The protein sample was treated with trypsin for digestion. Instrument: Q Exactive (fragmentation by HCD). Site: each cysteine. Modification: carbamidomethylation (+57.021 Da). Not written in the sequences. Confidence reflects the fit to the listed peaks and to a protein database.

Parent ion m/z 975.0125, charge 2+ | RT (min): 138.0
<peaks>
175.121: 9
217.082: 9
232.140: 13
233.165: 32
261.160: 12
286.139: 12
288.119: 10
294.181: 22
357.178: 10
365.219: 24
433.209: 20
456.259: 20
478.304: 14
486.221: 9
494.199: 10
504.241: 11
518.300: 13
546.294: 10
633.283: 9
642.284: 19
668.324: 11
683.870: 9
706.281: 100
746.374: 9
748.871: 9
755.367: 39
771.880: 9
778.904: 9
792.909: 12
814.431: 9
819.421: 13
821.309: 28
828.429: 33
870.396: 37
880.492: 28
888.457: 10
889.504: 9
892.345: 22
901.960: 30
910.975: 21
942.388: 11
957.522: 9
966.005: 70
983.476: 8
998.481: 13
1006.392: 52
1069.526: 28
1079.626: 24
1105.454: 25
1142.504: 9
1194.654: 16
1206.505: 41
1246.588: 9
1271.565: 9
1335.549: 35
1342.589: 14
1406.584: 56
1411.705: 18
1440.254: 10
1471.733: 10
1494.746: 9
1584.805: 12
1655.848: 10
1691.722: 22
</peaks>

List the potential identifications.
EAVRPSDDKAPFSALAFK
Probability correct: 99%

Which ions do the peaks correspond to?
* 294.181 = y2
* 365.219 = y3
* 456.259 = b4
* 478.304 = y4
* 755.367 = b7
* 792.909 = b15(2+)
* 819.421 = b16-H2O(2+)
* 828.429 = b16(2+)
* 870.396 = b8
* 880.492 = y8
* 901.960 = b17(2+)
* 966.005 = precursor-H2O(2+)
* 998.481 = b9
* 1069.526 = b10
* 1079.626 = y10
* 1194.654 = y11
* 1471.733 = b14
* 1584.805 = b15
* 1655.848 = b16

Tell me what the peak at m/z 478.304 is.
Identity of m/z 478.304: y4 - the last 4 residues (LAFK), charge 1+.

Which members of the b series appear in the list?
b4, b7, b8, b9, b10, b14, b15, b16 and b17.

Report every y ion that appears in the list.
y2, y3, y4, y8, y10 and y11.

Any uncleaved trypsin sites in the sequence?
Missed cleavages: 1; C-terminal to K9.